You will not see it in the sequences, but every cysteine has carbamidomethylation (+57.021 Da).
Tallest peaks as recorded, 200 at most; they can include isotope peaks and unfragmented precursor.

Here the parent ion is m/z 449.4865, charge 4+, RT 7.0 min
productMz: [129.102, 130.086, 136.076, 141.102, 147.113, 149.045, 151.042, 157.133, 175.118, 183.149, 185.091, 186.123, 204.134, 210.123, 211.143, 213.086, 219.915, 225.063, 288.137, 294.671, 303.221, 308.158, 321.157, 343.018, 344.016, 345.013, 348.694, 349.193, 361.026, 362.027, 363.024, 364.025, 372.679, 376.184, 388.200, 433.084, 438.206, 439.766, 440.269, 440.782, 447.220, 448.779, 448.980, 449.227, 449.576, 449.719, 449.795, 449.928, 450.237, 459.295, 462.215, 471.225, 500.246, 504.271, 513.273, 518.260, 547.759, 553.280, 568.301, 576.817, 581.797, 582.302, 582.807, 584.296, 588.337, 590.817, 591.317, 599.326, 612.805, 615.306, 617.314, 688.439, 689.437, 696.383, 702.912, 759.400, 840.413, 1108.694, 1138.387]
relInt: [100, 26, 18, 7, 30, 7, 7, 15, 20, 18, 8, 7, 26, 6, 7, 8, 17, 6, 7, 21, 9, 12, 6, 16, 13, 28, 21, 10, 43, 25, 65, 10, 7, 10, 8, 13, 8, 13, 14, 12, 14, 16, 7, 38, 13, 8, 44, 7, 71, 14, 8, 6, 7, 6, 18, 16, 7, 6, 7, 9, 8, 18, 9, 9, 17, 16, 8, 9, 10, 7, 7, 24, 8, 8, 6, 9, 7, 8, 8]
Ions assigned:
129.102	b2(2+)
130.086	y1-NH3
147.113	y1
186.123	y2-H2O
204.134	y2
308.158	y7(2+)
376.184	y4
447.220	y5
500.246	y6-H2O
518.260	y6
582.302	b14-NH3(2+)
582.807	b14-NH3(2+) iso1
584.296	y14(2+)
590.817	b14(2+)
591.317	b14(2+) iso1
612.805	y15(2+)
615.306	y7
840.413	y10
Suggested sequence: KKAEGGGGGGRPGAPAAGDGK
Confidence: firm
Mods: none
Molecular formula: C73H123N27O26
Monoisotopic mass: 1793.9133 Da
Backbone bonds with an ion: 10 of 20
Taxon: Homo sapiens
Stretches of unproven order: A3-G6, G8-R11, P12-A14, G18-D19

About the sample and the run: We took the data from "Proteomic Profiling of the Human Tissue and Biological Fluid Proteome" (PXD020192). The sample under study is from Homo sapiens. Sample conditions: material: frontal cortex; clinical group: normal. Protein digestion was performed with trypsin. The mass spectrometer used was Q Exactive HF, with HCD as the fragmentation method.